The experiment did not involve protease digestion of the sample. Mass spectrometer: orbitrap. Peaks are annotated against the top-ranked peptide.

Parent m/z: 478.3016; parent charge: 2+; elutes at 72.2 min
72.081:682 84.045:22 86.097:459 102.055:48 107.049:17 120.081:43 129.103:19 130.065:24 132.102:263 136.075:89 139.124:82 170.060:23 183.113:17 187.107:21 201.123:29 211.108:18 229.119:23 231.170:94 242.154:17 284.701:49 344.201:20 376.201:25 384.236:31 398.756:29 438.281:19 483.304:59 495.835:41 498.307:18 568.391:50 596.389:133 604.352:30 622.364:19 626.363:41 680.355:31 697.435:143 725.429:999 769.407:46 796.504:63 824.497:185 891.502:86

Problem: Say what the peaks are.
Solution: y1 132.102; y2 231.170; b3 384.236; b4 483.304; b4²⁺ 242.154; b5 596.389; b6 725.429; b7 824.497; b2-NH3 211.108; a5 568.391; a6 697.435; a7 796.504; int. EV-CO 201.123; int. EV 229.119; int. RVIE 498.307; immonium V 72.081; immonium E-H2O 84.045; immonium L/I 86.097; immonium E 102.055

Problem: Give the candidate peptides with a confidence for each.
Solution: VQRVIEVL
Chance of being right: 99%

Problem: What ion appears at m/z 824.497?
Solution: Peak at m/z 824.497, assigned b7: the first 7 residues (VQRVIEV), charge 1+.

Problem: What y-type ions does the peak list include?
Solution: y1 and y2.

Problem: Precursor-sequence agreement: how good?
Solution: That is an error of +2.5 ppm, since the calculated m/z is 478.3004.